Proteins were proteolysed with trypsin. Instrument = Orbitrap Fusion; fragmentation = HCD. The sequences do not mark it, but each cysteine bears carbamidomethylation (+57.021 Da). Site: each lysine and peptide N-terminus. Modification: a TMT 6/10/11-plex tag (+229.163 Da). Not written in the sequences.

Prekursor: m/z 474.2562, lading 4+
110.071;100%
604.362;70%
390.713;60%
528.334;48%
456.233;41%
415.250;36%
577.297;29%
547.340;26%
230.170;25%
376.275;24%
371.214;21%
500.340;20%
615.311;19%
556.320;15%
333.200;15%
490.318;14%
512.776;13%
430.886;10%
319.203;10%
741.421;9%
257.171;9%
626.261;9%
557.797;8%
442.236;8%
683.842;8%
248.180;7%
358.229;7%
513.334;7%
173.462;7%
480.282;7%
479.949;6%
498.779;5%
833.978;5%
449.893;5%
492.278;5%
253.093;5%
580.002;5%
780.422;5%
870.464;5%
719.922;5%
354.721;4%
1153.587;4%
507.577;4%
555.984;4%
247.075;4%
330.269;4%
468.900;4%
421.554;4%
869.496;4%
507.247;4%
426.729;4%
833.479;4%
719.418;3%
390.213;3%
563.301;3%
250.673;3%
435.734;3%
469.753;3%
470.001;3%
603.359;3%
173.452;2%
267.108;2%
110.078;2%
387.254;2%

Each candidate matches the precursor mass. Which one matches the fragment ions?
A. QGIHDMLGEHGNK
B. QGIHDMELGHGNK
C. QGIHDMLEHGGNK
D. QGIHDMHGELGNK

C, peptide QGIHDMLEHGGNK.

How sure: almost certain
What each peak is: 376.275: y1, 490.318: y2, 547.340: y3, 604.362: y4, 741.421: y5, 371.214: y5^2, 870.464: y6, 435.734: y6^2, 492.278: y7^2, 557.797: y8^2, 615.311: y9^2, 683.842: y10^2, 358.229: b1, 415.250: b2, 528.334: b3, 333.200: b4^2, 780.422: b5, 390.713: b5^2, 456.233: b6^2, 512.776: b7^2, 1153.587: b8, 577.297: b8^2, 430.886: b9^3, 449.893: b10^3, 468.900: b11^3, 426.729: y6-H2O^2, 387.254: a2, 500.340: a3, 469.753: parent-H2O^4, 470.001: parent-NH3^4, 247.075: int(DM), 253.093: int(HD), 267.108: int(EH), 110.071: Imm-H, 230.170: tag ion